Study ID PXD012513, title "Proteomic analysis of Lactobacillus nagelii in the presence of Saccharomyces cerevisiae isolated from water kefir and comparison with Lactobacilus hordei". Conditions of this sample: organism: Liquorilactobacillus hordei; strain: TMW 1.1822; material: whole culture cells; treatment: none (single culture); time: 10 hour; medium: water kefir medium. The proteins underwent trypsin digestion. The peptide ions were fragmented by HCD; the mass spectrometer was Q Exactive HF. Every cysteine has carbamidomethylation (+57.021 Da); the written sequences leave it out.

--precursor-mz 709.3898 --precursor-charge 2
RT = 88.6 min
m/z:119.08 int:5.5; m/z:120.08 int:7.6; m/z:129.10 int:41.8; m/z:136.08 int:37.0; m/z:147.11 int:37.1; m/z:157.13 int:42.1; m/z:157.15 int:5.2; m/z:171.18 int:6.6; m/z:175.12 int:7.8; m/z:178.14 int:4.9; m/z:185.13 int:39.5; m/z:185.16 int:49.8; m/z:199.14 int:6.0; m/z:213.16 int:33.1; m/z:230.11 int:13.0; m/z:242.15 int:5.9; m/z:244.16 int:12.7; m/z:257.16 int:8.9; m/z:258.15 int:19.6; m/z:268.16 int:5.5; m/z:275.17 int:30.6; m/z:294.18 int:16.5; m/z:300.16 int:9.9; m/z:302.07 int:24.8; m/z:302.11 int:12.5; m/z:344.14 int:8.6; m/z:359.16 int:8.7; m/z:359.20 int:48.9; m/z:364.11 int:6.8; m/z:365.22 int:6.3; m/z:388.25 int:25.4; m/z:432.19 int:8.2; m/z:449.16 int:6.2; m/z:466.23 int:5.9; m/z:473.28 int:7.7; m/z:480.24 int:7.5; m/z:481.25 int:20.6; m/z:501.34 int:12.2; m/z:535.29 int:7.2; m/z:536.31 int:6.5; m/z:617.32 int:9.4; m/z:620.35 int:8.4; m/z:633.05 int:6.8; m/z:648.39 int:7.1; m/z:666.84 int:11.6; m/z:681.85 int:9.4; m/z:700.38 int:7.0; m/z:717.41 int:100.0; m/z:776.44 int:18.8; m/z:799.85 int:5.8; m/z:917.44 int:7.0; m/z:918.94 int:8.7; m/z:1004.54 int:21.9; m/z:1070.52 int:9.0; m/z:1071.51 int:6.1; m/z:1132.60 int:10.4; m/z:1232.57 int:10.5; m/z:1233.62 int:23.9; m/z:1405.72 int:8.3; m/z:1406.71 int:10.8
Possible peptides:
* ALTQEM(ox)NLLIQK | firm
Modified residues: oxidation on M6
Theoretical neutral mass: 1416.7647 Da
Share of listed intensity explained: 33%
Bonds covered: 7 of 11
From protein: N-acetyldiaminopimelate deacetylase (BSQ49_08345, A0A3Q8CYX0)
Location: 253-264
Organism: Liquorilactobacillus hordei
Measured neutral mass: 1416.765 Da
Order not fixed by the main ion series: A1-L2, E5-L8
Fragment matches:
mz,ion
129.10,y1-H2O
147.11,y1
157.13,a2
185.13,b2
257.16,y2-H2O
258.15,y2-NH3
268.16,b3-H2O
275.17,y2
359.16,int(TQE)
388.25,y3
501.34,y4
700.38,prec-H2O²⁺
917.44,b8
1004.54,y8
1132.60,y9